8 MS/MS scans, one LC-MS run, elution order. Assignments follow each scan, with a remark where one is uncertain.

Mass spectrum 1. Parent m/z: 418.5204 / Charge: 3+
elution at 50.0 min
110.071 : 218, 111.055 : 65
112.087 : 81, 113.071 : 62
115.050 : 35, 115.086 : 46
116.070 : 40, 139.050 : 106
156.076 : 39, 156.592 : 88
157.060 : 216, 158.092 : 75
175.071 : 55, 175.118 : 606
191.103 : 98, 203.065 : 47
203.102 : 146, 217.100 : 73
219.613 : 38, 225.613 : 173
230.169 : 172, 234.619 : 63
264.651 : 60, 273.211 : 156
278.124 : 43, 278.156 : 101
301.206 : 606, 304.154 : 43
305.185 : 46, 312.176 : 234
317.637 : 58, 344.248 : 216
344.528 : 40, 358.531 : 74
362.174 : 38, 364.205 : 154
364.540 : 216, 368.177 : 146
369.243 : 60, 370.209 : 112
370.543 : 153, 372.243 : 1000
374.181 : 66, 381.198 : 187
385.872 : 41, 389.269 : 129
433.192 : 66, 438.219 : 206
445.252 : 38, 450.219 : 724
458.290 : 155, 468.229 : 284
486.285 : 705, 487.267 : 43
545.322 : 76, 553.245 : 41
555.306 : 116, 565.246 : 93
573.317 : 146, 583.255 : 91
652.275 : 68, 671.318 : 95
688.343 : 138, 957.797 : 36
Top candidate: [+229.1629]-AANSDSS[+79.9663]HR
Match probability: 98%
Modified residues: a TMT 6/10/11-plex tag on the N-terminus and phosphorylation on S7; Precursor neutral mass: 1252.539 Da; Stretches of unproven order: S6-S7
Assigned peaks:
- 175.118: y1
- 312.176: y2
- 156.592: y2^2+
- 301.206: b1
- 372.243: b2
- 486.285: b3
- 573.317: b4
- 688.343: b5
- 158.092: y1-NH3
- 381.198: y3-H3PO4
- 191.103: y3-H3PO4^2+
- 468.229: y4-H3PO4
- 234.619: y4-H3PO4^2+
- 583.255: y5-H3PO4
- 555.306: b4-H2O
- 671.318: b5-NH3
- 273.211: a1
- 344.248: a2
- 458.290: a3
- 545.322: a4
- 175.071: int. SD-CO
- 203.065: int. SD
- 110.071: immonium H
- 112.087: immonium R-NH3
- 230.169: whole tag

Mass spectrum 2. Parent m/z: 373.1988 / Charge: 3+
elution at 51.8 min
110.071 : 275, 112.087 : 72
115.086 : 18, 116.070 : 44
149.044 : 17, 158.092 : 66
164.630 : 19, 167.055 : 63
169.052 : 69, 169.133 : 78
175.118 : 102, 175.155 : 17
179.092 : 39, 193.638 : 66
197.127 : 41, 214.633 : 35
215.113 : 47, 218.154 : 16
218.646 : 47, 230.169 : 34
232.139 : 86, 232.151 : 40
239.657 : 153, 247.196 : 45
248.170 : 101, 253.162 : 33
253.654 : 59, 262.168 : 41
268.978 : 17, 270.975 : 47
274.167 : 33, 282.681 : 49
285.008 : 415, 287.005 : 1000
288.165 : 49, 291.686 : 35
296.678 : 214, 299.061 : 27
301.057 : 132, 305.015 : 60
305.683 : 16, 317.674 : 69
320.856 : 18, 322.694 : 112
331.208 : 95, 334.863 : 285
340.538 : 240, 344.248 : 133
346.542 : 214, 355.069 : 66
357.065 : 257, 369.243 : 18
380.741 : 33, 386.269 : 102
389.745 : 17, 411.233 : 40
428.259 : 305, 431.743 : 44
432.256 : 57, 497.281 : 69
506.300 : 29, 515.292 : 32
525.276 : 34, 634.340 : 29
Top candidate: [+229.1629]-RHS[+79.9663]PVGR
Match probability: 99%
Modified residues: a TMT 6/10/11-plex tag on the N-terminus and phosphorylation on S3; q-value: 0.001; Precursor neutral mass: 1116.575 Da; Stretches of unproven order: none
Assigned peaks:
- 175.118: y1
- 232.139: y2
- 331.208: y3
- 428.259: y4
- 214.633: y4^2+
- 386.269: b1
- 193.638: b1^2+
- 262.168: b2^2+
- 158.092: y1-NH3
- 215.113: y2-NH3
- 411.233: y4-NH3
- 497.281: y5-H3PO4
- 634.340: y6-H3PO4
- 317.674: y6-H3PO4^2+
- 506.300: b2-NH3
- 253.162: b2-H2O^2+
- 253.654: b2-NH3^2+
- 296.678: b3-H3PO4^2+
- 340.538: p-H3PO4^3+
- 110.071: immonium H
- 112.087: immonium R-NH3
- 230.169: whole tag

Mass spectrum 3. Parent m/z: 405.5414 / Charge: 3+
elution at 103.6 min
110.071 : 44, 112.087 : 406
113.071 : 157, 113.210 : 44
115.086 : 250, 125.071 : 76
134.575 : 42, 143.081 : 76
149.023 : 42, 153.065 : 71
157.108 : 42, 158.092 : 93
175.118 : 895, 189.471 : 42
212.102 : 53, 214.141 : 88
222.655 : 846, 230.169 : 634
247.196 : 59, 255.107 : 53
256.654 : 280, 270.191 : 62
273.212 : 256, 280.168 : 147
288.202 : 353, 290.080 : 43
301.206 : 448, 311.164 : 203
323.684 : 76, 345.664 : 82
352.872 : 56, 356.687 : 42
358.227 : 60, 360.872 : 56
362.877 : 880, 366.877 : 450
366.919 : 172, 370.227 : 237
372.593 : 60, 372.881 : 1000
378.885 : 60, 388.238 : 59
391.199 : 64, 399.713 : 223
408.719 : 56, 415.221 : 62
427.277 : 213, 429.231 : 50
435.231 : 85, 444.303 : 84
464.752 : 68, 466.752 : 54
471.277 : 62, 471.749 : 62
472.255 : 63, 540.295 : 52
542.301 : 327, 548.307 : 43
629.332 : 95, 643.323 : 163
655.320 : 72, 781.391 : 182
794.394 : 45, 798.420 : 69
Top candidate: [+229.1629]-AST[+79.9663]SDRLR
Match probability: 70%
Next best: [+229.1629]-AS[+79.9663]TSDRLR [25%]; [+229.1629]-ASTS[+79.9663]DRLR [5%]
Precursor neutral mass: 1213.602 Da
Assigned peaks (top candidate):
- 175.118: y1
- 288.202: y2
- 444.303: y3
- 222.655: y3^2+
- 280.168: y4^2+
- 323.684: y5^2+
- 301.206: b1
- 388.238: b2
- 157.108: y1-H2O
- 158.092: y1-NH3
- 270.191: y2-H2O
- 427.277: y3-NH3
- 214.141: y3-NH3^2+
- 542.301: y4-NH3
- 629.332: y5-NH3
- 408.719: y7-H3PO4^2+
- 370.227: b2-H2O
- 471.277: b3-H3PO4
- 415.221: b6-H3PO4^2+
- 273.212: a1
- 372.881: p-H3PO4^3+
- 112.087: immonium R-NH3
- 230.169: whole tag

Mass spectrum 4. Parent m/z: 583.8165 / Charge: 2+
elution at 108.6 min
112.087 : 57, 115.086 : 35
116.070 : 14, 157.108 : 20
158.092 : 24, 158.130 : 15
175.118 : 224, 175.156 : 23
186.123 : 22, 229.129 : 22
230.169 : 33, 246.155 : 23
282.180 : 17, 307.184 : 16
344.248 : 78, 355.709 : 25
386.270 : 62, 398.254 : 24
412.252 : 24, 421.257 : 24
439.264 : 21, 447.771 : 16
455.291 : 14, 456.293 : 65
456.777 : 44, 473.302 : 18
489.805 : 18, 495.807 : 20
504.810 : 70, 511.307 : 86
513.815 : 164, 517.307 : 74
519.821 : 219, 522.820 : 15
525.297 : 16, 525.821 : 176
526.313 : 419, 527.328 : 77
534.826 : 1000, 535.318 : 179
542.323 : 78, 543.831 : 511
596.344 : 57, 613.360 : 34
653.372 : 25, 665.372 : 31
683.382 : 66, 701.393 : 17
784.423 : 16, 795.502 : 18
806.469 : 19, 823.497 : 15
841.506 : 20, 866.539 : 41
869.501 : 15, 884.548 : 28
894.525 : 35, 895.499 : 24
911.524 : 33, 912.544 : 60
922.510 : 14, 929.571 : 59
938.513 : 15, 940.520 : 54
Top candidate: [+229.1629]-RSS[+79.9663]APLAR
Match probability: 95%
Modified residues: a TMT 6/10/11-plex tag on the N-terminus and phosphorylation on S3; Precursor neutral mass: 1165.618 Da; Stretches of unproven order: P5-L6
Assigned peaks:
- 175.118: y1
- 246.155: y2
- 456.293: y4
- 527.328: y5
- 386.270: b1
- 473.302: b2
- 157.108: y1-H2O
- 158.092: y1-NH3
- 229.129: y2-NH3
- 439.264: y4-NH3
- 596.344: y6-H3PO4
- 683.382: y7-H3PO4
- 455.291: b2-H2O
- 542.323: b3-H3PO4
- 613.360: b4-H3PO4
- 307.184: b4-H3PO4^2+
- 355.709: b5-H3PO4^2+
- 823.497: b6-H3PO4
- 412.252: b6-H3PO4^2+
- 894.525: b7-H3PO4
- 447.771: b7-H3PO4^2+
- 534.826: p-H3PO4^2+
- 282.180: int. APL
- 112.087: immonium R-NH3
- 230.169: whole tag

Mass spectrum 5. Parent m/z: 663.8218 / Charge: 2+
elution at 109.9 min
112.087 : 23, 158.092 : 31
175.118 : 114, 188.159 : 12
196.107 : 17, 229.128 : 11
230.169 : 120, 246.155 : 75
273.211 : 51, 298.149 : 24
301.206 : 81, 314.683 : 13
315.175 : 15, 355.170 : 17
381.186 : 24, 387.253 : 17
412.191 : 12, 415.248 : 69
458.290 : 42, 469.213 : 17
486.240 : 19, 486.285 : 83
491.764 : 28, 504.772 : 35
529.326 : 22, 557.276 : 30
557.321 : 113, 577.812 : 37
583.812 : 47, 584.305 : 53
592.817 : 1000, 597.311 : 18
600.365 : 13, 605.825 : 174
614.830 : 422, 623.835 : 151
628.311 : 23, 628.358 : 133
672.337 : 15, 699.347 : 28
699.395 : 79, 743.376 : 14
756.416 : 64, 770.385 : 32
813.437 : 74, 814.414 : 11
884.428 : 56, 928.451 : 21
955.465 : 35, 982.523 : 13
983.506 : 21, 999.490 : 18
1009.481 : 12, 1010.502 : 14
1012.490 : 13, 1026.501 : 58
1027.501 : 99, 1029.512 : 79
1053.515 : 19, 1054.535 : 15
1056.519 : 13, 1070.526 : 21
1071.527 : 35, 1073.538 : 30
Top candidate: [+229.1629]-ANAAAAGGTS[+79.9663]AR
Match probability: 65%
Next best: [+229.1629]-ANAAAAGGT[+79.9663]SAR [35%]
Precursor neutral mass: 1325.629 Da
Assigned peaks (top candidate):
- 175.118: y1
- 246.155: y2
- 301.206: b1
- 415.248: b2
- 486.285: b3
- 557.321: b4
- 628.358: b5
- 699.395: b6
- 756.416: b7
- 813.437: b8
- 158.092: y1-NH3
- 229.128: y2-NH3
- 315.175: y3-H3PO4
- 672.337: y8-H3PO4
- 743.376: y9-H3PO4
- 814.414: y10-H3PO4
- 928.451: y11-H3PO4
- 983.506: b10-H3PO4
- 1054.535: b11-H3PO4
- 273.211: a1
- 387.253: a2
- 458.290: a3
- 529.326: a4
- 600.365: a5
- 614.830: p-H3PO4^2+
- 112.087: immonium R-NH3
- 230.169: whole tag

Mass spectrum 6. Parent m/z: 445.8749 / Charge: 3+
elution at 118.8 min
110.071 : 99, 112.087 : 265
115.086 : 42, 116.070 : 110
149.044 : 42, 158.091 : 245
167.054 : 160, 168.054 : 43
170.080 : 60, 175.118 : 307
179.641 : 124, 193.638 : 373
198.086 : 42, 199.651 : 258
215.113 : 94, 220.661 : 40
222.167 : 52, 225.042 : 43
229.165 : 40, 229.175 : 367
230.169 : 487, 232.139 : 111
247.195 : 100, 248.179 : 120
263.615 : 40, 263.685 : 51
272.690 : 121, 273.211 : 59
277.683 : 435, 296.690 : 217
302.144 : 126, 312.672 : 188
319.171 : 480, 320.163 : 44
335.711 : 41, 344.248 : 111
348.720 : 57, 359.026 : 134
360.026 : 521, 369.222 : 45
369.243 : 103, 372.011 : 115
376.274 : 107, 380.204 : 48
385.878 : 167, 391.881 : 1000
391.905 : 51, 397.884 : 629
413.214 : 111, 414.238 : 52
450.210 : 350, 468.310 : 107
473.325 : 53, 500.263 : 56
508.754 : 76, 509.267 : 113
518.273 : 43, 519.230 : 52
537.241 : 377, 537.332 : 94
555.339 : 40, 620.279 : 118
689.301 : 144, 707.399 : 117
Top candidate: [+229.1629]-RVS[+79.9663]M[+15.9949]SMSGR
Match probability: 99%
Modified residues: a TMT 6/10/11-plex tag on the N-terminus, phosphorylation on S3 and oxidation on M4; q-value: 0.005; Precursor neutral mass: 1334.603 Da; Stretches of unproven order: V2-M4
Assigned peaks:
- 175.118: y1
- 232.139: y2
- 319.171: y3
- 450.210: y4
- 537.241: y5
- 193.638: b1^2+
- 158.091: y1-NH3
- 215.113: y2-NH3
- 302.144: y3-NH3
- 519.230: y5-H2O
- 620.279: y6-CH4SO
- 468.310: b2-NH3
- 277.683: b3-H3PO4^2+
- 413.214: p-H3PO4^3+
- 112.087: immonium R-NH3
- 230.169: whole tag

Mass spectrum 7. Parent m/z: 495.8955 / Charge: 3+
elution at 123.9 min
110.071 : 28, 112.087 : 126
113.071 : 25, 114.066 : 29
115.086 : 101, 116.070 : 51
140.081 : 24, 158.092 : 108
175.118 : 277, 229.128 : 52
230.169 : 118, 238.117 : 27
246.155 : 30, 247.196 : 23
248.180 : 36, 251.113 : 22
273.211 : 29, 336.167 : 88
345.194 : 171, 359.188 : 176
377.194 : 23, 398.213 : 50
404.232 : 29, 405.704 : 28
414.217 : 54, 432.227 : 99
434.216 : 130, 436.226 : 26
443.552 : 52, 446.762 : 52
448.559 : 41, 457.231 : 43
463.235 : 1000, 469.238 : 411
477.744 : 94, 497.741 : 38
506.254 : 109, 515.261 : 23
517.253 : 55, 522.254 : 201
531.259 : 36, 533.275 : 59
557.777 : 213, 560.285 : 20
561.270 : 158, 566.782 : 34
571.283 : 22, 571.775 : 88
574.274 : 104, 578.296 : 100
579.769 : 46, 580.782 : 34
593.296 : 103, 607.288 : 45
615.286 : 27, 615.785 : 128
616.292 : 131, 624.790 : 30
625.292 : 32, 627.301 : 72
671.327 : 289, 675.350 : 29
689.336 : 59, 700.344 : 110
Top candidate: [+229.1629]-DSERPGT[+79.9663]GMAR
Match probability: 99%
Modified residues: a TMT 6/10/11-plex tag on the N-terminus and phosphorylation on T7; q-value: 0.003; Precursor neutral mass: 1484.665 Da; Stretches of unproven order: P5-G6
Assigned peaks:
- 175.118: y1
- 246.155: y2
- 377.194: y3
- 434.216: y4
- 345.194: b1
- 432.227: b2
- 561.270: b3
- 359.188: b4^2+
- 436.226: b6^2+
- 158.092: y1-NH3
- 229.128: y2-NH3
- 517.253: y5-H3PO4
- 574.274: y6-H3PO4
- 671.327: y7-H3PO4
- 336.167: y7-H3PO4^2+
- 522.254: y10-H3PO4^2+
- 414.217: b2-H2O
- 700.344: b4-NH3
- 477.744: b7-H3PO4^2+
- 506.254: b8-H3PO4^2+
- 571.775: b9-H3PO4^2+
- 607.288: b10-H3PO4^2+
- 404.232: a2
- 533.275: a3
- 463.235: p-H3PO4^3+
- 112.087: immonium R-NH3
- 230.169: whole tag

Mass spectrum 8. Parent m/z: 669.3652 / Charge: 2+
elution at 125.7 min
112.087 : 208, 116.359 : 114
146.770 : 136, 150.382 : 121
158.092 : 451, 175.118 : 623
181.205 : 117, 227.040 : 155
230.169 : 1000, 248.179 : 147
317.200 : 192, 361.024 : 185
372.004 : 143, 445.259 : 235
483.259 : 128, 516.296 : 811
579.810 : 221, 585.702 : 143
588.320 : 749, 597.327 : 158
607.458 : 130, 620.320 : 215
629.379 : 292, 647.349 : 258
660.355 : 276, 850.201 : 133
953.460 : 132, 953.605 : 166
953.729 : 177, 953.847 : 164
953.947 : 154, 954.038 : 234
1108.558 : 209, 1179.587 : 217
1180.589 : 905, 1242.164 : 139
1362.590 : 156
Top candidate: [+229.1629]-SQAISTSTGTR
Match probability: 98%
Modified residues: a TMT 6/10/11-plex tag on the N-terminus; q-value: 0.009; Precursor neutral mass: 1336.716 Da; Stretches of unproven order: S5-T10
Assigned peaks:
- 175.118: y1
- 317.200: b1
- 445.259: b2
- 516.296: b3
- 629.379: b4
- 158.092: y1-NH3
- 660.355: p-H2O^2+
- 112.087: immonium R-NH3
- 230.169: whole tag

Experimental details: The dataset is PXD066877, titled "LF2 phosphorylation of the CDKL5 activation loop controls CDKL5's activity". Origin (species): Chlamydomonas reinhardtii. Conditions of this sample: method: TMT 6-plex, Q Exactive Plus. Digestion was done with trypsin. Fragmentation used: HCD.